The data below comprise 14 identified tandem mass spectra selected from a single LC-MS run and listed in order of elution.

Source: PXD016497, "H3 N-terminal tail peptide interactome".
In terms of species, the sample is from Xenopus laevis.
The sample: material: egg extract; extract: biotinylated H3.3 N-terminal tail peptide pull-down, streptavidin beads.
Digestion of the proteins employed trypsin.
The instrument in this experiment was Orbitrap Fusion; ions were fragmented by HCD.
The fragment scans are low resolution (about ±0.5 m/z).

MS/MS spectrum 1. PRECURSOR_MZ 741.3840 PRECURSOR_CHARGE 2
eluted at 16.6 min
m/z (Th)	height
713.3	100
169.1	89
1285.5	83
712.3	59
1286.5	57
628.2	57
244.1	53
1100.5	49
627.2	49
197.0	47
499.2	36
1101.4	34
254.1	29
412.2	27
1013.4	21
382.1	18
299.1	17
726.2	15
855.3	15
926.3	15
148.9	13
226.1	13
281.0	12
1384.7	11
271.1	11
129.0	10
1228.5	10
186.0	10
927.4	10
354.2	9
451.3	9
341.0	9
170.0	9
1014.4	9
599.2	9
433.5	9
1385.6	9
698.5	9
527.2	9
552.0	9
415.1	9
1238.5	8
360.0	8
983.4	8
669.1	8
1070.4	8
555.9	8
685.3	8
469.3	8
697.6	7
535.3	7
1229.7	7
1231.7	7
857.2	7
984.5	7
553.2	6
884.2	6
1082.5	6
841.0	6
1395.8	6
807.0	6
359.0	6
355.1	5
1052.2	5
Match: PVGQSSAEQVSPAPK
Match confidence: 99%
Fragment annotation: 129.0 y1-H2O, 169.1 a2, 197.0 b2, 226.1 a3 or y2-H2O, 244.1 y2, 254.1 b3, 354.2 a4, 382.1 b4, 412.2 y4, 469.3 b5, 499.2 y5, 599.2 a7, 627.2 b7, 726.2 y7, 855.3 y8, 884.2 b9, 926.3 y9, 927.4 y9 M+1, 983.4 b10, 1013.4 y10, 1014.4 y10 M+1, 1070.4 b11, 1082.5 y11-H2O, 1100.5 y11, 1101.4 y11 M+1, 1228.5 y12, 1238.5 b13, 1285.5 y13, 1286.5 y13 M+1, 1384.7 y14, 1385.6 y14 M+1

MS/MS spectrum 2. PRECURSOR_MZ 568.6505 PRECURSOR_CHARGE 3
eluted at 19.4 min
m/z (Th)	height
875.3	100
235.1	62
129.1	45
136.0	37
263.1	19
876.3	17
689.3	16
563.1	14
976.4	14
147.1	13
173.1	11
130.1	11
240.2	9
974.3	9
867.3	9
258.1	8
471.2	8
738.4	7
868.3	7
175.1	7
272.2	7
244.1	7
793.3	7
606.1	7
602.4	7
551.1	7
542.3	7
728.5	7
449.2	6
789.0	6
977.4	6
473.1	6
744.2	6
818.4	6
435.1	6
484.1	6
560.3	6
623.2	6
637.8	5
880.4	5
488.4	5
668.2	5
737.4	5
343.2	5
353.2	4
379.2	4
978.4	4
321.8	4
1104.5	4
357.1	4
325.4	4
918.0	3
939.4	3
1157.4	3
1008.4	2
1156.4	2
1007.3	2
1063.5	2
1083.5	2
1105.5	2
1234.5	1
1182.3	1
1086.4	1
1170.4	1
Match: KTLQEKPSSVLNMTK
Match confidence: 90%
Fragment annotation: 129.1 y1-H2O, 147.1 y1, 343.2 b3, 353.2 y6^2+, 379.2 y3, 471.2 b4, 728.5 b6, 976.4 y9, 977.4 y9 M+1, 1104.5 y10, 1105.5 y10 M+1

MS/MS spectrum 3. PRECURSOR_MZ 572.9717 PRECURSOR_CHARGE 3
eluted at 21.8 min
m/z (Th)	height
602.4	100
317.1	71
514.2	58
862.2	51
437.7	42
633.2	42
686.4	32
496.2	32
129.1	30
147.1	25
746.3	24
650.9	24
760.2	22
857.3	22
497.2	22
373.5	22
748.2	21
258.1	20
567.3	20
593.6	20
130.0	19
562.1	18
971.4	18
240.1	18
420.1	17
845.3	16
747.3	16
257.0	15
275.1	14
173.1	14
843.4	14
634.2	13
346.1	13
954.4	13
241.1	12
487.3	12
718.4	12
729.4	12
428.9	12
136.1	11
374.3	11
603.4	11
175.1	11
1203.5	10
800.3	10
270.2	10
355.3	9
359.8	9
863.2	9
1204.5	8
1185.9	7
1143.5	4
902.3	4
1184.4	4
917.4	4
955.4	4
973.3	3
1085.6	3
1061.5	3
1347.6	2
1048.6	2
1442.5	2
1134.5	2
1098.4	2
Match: RLPEHIQVDDPAAQK
Match confidence: 99%
Fragment annotation: 129.1 a1 or y1-H2O, 147.1 y1, 257.0 y2-H2O, 258.1 y2-NH3 or y5^2+, 270.2 b2, 275.1 y2, 317.1 b5^2+, 346.1 y3, 437.7 b7^2+, 487.3 b8^2+, 496.2 b4, 514.2 y5, 602.4 b10^2+, 633.2 b5, 634.2 b5 M+1, 650.9 b11^2+, 686.4 b12^2+, 718.4 a6, 729.4 b6-NH3, 746.3 b6, 843.4 y8, 954.4 y9-NH3, 955.4 y9-NH3 M+1, 971.4 y9, 973.3 b8, 1203.5 b10, 1204.5 b10 M+1

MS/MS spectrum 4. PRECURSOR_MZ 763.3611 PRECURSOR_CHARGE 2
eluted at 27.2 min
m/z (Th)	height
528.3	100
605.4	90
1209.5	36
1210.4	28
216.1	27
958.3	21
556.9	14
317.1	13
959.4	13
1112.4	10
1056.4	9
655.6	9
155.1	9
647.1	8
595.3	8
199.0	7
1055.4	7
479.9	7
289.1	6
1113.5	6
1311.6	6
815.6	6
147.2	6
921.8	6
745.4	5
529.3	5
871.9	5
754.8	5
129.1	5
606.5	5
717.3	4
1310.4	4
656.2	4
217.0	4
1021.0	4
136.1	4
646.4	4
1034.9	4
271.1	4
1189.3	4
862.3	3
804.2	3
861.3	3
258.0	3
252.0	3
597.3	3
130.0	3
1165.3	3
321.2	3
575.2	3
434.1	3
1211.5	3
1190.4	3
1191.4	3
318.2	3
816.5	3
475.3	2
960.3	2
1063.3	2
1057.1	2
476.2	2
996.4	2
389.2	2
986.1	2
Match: SQTPGPPGSNQWGGR
Match confidence: 99%
Fragment annotation: 199.0 b2-NH3, 216.1 b2, 271.1 y3-H2O, 317.1 b3, 475.3 y4, 528.3 y10^2+, 556.9 y11^2+, 605.4 y12^2+, 655.6 y13^2+, 717.3 y6, 804.2 y7, 861.3 y8, 958.3 y9, 959.4 y9 M+1, 1055.4 y10, 1112.4 y11, 1113.5 y11 M+1, 1209.5 y12, 1210.4 y12 M+1

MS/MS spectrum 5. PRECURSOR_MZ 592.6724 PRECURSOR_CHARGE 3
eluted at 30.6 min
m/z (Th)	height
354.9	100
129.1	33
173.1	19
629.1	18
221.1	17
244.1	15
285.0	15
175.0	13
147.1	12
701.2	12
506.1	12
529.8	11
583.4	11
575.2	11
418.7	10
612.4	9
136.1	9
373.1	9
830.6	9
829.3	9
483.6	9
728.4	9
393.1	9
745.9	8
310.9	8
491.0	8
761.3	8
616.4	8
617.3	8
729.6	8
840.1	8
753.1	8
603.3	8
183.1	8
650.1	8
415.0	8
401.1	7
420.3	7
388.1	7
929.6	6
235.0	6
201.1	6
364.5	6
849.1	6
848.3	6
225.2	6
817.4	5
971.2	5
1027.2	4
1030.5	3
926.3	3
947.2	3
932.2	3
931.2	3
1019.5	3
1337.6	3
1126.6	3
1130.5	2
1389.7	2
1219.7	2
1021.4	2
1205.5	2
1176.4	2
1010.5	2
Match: VNKPNPPTVTVVNTAPK
Match confidence: 99%
Fragment annotation: 129.1 y1-H2O, 147.1 y1, 244.1 y2, 364.5 y7^2+, 415.0 y8^2+, 603.3 y12-H2O^2+, 612.4 y12^2+, 629.1 y6, 650.1 b6, 728.4 y7, 829.3 y8, 848.3 b8, 929.6 b9-H2O, 1030.5 b10-H2O, 1126.6 y11, 1130.5 b11-NH3, 1337.6 y13

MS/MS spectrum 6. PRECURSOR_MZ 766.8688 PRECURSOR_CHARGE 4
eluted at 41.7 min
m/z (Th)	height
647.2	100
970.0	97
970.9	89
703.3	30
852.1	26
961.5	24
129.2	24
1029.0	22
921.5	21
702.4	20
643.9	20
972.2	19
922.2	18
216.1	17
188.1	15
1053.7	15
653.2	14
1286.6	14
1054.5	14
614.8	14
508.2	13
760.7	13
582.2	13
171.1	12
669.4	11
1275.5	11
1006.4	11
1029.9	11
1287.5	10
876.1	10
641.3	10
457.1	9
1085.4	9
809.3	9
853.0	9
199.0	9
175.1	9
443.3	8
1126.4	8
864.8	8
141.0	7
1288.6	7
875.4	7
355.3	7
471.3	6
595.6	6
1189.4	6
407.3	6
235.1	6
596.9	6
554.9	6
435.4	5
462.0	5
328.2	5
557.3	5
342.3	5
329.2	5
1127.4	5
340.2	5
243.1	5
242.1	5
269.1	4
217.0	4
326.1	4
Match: NTASQKEQAPAPPNNTEPHQLNDYLMR
Match confidence: 90%
Fragment annotation: 175.1 y1, 188.1 a2, 199.0 b2-NH3, 216.1 b2, 269.1 b3-H2O, 582.2 y4, 614.8 y15^3+, 643.9 y10^2+, 647.2 y16^3+, 703.3 y18^3+, 921.5 y15^2+, 970.0 y16^2+, 1126.4 b11, 1189.4 y9, 1286.6 y10, 1287.5 y10 M+1

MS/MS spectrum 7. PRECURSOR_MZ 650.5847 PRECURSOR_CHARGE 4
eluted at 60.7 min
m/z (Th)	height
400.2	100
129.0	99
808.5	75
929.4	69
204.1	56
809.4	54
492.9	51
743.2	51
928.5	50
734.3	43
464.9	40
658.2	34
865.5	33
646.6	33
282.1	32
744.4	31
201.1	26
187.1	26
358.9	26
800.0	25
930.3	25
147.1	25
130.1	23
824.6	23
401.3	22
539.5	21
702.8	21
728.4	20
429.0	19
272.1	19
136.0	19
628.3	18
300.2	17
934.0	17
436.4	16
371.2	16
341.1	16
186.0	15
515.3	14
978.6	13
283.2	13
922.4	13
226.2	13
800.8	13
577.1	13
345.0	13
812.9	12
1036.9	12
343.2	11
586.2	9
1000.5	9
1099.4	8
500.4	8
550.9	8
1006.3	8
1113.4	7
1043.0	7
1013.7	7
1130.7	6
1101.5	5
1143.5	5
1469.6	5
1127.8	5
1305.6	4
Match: TTPLQCQLVENSKDKGDNGVTVPR
Match confidence: 99%
Fragment annotation: 186.0 y3^2+ or b2-NH3, 272.1 y2, 282.1 b3-H2O, 300.2 b3, 371.2 y3, 492.9 b9^2+, 539.5 y15^3+, 628.3 y6, 658.2 b12^2+ or b18^3+, 808.5 y15^2+, 929.4 b17^2+, 978.6 y18^2+, 1113.4 b10, 1469.6 y14-NH3

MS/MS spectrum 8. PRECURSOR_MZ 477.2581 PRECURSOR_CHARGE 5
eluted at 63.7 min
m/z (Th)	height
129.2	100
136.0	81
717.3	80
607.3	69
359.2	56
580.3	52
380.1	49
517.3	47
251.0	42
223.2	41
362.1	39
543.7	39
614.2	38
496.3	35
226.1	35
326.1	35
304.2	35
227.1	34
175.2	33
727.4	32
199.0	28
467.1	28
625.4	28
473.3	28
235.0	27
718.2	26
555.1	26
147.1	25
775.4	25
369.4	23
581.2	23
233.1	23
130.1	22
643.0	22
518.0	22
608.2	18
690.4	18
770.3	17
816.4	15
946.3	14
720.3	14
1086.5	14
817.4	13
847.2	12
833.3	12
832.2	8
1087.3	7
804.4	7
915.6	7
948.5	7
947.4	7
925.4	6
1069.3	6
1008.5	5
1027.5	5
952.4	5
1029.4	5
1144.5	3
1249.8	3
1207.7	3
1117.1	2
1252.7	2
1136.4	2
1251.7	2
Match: HIEVQILGDKYGNVVHLYER
Match confidence: 99%
Fragment annotation: 136.0 imm(Y), 175.2 y1, 223.2 a2, 233.1 b2-H2O, 251.0 b2, 304.2 y2 or b5^2+, 359.2 y5^2+, 362.1 b3-H2O, 380.1 b3, 467.1 y3, 517.3 y13^3+, 543.7 y9^2+, 555.1 y14^3+, 580.3 y4, 581.2 y4 M+1, 607.3 b5, 608.2 b5 M+1, 625.4 y10^2+, 717.3 y5, 718.2 y5 M+1, 720.3 b6, 816.4 y6, 832.2 y14^2+, 833.3 b7 or b15^2+, 915.6 y7, 952.4 y16^2+, 1029.4 y8, 1086.5 y9, 1087.3 y9 M+1

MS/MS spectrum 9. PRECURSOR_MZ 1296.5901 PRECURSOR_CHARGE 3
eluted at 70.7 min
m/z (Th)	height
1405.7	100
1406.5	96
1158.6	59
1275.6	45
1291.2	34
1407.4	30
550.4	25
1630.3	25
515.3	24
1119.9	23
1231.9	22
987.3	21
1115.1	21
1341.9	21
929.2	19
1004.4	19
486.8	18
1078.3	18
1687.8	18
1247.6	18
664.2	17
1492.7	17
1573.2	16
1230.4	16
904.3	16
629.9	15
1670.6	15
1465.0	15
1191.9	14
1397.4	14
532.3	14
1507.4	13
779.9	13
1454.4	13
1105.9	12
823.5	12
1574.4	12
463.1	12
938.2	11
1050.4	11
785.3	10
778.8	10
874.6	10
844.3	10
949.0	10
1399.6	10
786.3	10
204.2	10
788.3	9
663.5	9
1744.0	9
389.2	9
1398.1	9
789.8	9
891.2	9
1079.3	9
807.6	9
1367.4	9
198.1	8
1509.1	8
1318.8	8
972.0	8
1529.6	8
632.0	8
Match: IADSQDDSMDPYSFSEQDSSLNENLSQSLRPQRK
Match confidence: 90%
Fragment annotation: 515.3 b5, 550.4 y9^2+, 664.2 y11^2+, 929.2 y16^2+, 1050.4 a10 or y18^2+, 1078.3 b10, 1079.3 b10 M+1, 1115.1 y19^2+, 1158.6 y20^2+, 1275.6 y22^2+, 1405.7 y24^2+, 1454.4 y25-H2O^2+

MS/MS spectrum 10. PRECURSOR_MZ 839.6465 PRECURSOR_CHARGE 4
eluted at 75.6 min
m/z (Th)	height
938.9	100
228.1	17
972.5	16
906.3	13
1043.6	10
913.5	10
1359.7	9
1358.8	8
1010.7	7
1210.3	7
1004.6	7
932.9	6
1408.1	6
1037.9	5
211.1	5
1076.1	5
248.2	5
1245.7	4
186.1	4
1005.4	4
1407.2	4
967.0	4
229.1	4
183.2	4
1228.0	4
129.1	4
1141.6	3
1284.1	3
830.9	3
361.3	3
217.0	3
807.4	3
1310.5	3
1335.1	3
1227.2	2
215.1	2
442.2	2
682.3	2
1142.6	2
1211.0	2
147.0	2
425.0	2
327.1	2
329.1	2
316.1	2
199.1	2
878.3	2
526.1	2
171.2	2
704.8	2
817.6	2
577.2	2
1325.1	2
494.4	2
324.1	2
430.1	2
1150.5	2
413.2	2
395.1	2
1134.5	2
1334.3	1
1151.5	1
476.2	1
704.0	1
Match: INVDTPPEAHQNVDFGGSDRWWEQTDLTK
Match confidence: 99%
Fragment annotation: 129.1 y1-H2O, 147.0 y1, 211.1 b2-NH3, 228.1 b2, 248.2 y2, 327.1 b3, 361.3 y3, 442.2 b4, 906.3 y23^3+, 913.5 y15^2+, 938.9 y24^3+, 972.5 y25^3+, 1010.7 y26^3+, 1043.6 y27^3+, 1141.6 y19^2+, 1210.3 y20^2+, 1245.7 y21^2+, 1358.8 y23^2+, 1407.2 y24^2+

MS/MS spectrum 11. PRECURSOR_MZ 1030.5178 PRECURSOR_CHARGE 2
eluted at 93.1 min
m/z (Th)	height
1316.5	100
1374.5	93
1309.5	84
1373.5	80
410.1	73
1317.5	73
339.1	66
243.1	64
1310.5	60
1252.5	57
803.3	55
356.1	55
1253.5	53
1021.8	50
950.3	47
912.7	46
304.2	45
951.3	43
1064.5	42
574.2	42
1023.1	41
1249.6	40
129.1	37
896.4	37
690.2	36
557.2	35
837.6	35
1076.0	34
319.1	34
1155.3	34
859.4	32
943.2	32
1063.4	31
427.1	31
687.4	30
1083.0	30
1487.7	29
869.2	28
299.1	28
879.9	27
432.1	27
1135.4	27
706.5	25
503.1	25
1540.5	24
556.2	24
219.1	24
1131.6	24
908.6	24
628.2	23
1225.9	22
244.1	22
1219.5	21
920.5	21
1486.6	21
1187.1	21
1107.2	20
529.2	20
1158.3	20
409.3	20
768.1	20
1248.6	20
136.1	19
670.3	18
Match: QNIAFLGPPSQAM[Oxidation]WALGDK
Match confidence: 99%
Fragment annotation: 243.1 b2, 319.1 y3, 339.1 b3-NH3, 356.1 b3, 409.3 b4-H2O, 410.1 b4-NH3, 427.1 b4, 432.1 y4, 503.1 y5, 556.2 b5-H2O, 557.2 b5-NH3, 574.2 b5, 670.3 b6-NH3, 687.4 b6 or y13^2+, 920.5 b9-H2O, 1021.8 precursor-H2O^2+, 1219.5 y11, 1316.5 y12, 1317.5 y12 M+1, 1373.5 y13, 1486.6 y14

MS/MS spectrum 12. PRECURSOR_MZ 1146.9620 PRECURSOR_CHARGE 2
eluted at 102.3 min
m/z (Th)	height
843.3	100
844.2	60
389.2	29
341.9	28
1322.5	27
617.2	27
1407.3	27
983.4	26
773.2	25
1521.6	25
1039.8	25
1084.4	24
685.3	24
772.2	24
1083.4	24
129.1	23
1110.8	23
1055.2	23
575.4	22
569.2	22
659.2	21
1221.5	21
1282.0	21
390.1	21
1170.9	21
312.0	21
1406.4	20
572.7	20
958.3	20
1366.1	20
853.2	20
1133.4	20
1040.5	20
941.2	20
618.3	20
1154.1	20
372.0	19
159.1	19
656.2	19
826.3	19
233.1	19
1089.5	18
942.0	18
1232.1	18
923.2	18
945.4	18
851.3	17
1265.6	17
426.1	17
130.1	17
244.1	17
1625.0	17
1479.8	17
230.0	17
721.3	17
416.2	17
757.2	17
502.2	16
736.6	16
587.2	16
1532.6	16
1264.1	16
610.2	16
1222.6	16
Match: [Acetyl]-AENDNWDADDFDPEDLNQK
Match confidence: 90%
Fragment annotation: 129.1 y1-H2O, 159.1 imm(W), 389.2 y3, 502.2 y4, 569.2 b5-NH3, 617.2 y5, 772.2 b6, 826.3 y7-NH3, 843.3 y7, 844.2 y7 M+1, 941.2 b8-NH3, 958.3 b8, 1521.6 y13

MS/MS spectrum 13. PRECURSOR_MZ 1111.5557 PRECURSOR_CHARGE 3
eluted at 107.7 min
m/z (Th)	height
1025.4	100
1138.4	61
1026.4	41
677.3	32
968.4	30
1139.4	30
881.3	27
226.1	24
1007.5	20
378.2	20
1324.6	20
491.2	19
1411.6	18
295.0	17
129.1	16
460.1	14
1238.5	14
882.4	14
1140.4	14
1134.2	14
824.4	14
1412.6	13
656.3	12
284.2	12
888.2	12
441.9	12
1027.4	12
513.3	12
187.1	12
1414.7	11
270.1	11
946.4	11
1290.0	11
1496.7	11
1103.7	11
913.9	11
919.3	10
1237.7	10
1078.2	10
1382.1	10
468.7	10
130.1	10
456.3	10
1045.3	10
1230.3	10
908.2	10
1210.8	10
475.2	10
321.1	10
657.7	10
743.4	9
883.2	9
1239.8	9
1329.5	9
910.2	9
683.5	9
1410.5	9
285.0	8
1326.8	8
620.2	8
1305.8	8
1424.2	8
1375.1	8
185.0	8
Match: ITSVATTSNAVNSYSPQSLSSVLGSGFGELGSSK
Match confidence: 90%
Fragment annotation: 129.1 y1-H2O, 187.1 a2, 321.1 y3, 378.2 y4, 491.2 y5, 513.3 y11^2+, 620.2 y6, 656.3 b7-H2O, 677.3 y7, 743.4 b8-H2O, 824.4 y8, 881.3 y9, 882.4 y9 M+1, 919.3 y19^2+, 946.4 b10, 968.4 y10, 1025.4 y11, 1026.4 y11 M+1, 1138.4 y12, 1139.4 y12 M+1, 1324.6 y14, 1411.6 y15, 1412.6 y15 M+1, 1496.7 b15

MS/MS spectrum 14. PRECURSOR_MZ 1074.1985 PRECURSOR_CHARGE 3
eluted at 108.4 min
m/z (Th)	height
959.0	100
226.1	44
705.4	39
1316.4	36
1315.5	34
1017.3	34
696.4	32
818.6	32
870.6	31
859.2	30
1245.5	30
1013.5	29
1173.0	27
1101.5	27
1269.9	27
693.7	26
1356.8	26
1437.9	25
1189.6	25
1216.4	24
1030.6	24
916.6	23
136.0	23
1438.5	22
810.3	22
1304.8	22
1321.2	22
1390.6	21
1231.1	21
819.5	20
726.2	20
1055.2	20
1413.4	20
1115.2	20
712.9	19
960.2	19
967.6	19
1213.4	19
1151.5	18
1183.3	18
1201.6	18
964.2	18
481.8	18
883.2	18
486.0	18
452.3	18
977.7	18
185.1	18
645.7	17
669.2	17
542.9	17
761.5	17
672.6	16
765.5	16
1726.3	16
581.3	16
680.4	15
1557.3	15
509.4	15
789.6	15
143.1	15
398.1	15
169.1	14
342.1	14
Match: GLPQLGTLGAGNHYAEVQVVDEIYDEYAAK
Match confidence: 90%
Fragment annotation: 136.0 imm(Y), 143.1 a2, 452.3 y4, 581.3 y5, 696.4 y6, 726.2 b15^2+, 859.2 y7, 1017.3 y28^3+, 1055.2 y29^3+, 1101.5 y9, 1216.4 y10, 1315.5 y11, 1356.8 y25^2+, 1413.4 y26^2+